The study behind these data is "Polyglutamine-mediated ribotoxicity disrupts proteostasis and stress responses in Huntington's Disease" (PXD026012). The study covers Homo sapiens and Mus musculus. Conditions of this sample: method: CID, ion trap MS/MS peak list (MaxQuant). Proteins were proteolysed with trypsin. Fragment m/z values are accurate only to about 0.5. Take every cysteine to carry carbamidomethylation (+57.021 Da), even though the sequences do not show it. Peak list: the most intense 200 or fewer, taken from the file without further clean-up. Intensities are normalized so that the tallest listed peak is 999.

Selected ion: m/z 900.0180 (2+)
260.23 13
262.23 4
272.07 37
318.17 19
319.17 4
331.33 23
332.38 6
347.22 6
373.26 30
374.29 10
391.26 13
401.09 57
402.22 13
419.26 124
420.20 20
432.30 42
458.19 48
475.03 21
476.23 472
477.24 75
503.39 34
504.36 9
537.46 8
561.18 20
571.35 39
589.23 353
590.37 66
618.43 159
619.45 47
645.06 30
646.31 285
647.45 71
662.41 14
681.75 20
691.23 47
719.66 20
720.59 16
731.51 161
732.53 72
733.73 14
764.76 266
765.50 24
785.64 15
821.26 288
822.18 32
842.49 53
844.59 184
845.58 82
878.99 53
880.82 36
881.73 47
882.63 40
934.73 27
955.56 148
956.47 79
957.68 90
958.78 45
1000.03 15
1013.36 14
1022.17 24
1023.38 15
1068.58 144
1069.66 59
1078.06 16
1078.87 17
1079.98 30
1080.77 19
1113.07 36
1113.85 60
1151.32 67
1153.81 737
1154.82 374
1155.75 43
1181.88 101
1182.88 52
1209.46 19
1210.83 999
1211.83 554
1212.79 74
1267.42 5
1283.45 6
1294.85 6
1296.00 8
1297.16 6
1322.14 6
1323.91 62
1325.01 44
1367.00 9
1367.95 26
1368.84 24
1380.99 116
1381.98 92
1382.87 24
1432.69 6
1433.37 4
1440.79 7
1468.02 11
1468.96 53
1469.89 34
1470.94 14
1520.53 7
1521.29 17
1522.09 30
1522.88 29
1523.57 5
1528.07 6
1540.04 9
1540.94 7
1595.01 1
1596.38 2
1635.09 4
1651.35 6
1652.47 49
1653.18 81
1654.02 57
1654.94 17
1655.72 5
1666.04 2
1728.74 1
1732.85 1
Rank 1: [+43.0058]-DIFGLGPVLLLDATALK
Confidence: 90%
Explained intensity: 84% | Cleavages seen: 14 of 16 | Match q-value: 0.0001 | Species: Homo sapiens | Observed mass: 1798.021 Da | Residues whose order the peaks leave open: P7-V8, A15-L16
Explained peaks: 272.07 is b2 | 331.33 is y3 | 419.26 is b3 | 420.20 is b3 isotope | 432.30 is y4 | 458.19 is b4-H2O | 476.23 is b4 | 477.24 is b4 isotope | 503.39 is y5 | 504.36 is y5 isotope | 571.35 is b5-H2O | 589.23 is b5 | 590.37 is b5 isotope | 618.43 is y6 | 619.45 is y6 isotope | 646.31 is b6 | 647.45 is b6 isotope | 691.23 is y14^2+ | 731.51 is y7 | 732.53 is y7 isotope | 764.76 is y15^2+ | 821.26 is y16^2+ | 842.49 is b8 | 844.59 is y8 | 845.58 is y8 isotope | 955.56 is b9 | 956.47 is b9 isotope | 957.68 is y9 | 958.78 is y9 isotope | 1068.58 is b10 | 1069.66 is b10 isotope | 1153.81 is y11 | 1154.82 is y11 isotope | 1181.88 is b11 | 1182.88 is b11 isotope | 1210.83 is y12 | 1211.83 is y12 isotope | 1323.91 is y13 | 1325.01 is y13 isotope | 1367.95 is b13 | 1368.84 is b13 isotope | 1380.99 is y14 | 1381.98 is y14 isotope | 1468.96 is b14 | 1469.89 is b14 isotope | 1653.18 is b16 | 1654.02 is b16 isotope